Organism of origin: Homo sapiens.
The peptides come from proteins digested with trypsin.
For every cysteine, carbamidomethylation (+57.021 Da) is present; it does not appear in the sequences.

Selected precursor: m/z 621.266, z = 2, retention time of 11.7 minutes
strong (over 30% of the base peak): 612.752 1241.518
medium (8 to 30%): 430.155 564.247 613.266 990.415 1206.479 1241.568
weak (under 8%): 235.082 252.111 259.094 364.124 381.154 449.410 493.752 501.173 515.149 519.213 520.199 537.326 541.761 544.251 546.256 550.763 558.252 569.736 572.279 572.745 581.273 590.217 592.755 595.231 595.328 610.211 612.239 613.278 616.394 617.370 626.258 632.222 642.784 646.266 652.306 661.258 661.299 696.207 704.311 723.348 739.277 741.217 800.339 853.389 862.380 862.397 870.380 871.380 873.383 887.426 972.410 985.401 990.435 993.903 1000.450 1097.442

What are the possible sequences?
NHETVAAEY(ph)K
Reliability: almost certain

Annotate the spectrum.
* 612.75 = prec-NH3^2
* 564.25 = y9^2
* 990.42 = y8
* 252.11 = b2
* 364.12 = b3-NH3
* 972.41 = y8-H2O
* 381.15 = b3
* 590.22 = y4
* 501.17 = y3-H2O
* 572.28 = prec-H3PO4^2
* 723.35 = b7
* 235.08 = b2-NH3
* 652.31 = b6
* 661.26 = y5
* 581.27 = b5

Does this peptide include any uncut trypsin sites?
Count: 0.

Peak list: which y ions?
y4, y5, y8 and y9.